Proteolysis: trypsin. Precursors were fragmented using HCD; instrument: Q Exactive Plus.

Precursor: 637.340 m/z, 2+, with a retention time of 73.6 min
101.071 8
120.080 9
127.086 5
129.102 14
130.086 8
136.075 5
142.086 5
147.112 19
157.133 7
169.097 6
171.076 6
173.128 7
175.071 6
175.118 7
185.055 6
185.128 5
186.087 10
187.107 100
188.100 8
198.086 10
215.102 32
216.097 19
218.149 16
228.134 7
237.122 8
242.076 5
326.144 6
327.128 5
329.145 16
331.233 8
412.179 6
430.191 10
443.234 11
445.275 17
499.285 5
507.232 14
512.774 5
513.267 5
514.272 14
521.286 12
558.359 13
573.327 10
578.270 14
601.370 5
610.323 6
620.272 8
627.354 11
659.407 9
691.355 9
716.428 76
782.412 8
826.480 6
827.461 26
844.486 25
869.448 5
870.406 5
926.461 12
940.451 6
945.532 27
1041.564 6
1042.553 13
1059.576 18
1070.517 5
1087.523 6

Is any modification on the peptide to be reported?
Modifications to report: none.

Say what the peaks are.
147.11,y1 +K
218.15,y2 +A
331.23,y3 +L
445.28,y4 +N
558.36,y5 +L
659.41,y6 +T
716.43,y7 +G
844.49,y8 +Q
945.53,y9 +T
1059.58,y10 +N
215.10,b2 +DV
329.15,b3 +N
430.19,b4 +T
129.10,y1-H2O
130.09,y1-NH3
826.48,y8-H2O
827.46,y8-NH3
1041.56,y10-H2O
1042.55,y10-NH3
521.29,y10-H2O²⁺
412.18,b4-H2O
187.11,a2
157.13,LA-CO internal
185.13,LA internal
186.09,QG internal
188.10,NT-CO internal
198.09,NT-H2O internal
216.10,NT internal
228.13,LN internal
101.07,Q immonium

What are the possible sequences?
DVNTQGTLNLAK - 0.99

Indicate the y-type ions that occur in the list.
y1, y2, y3, y4, y5, y6, y7, y8, y9 and y10.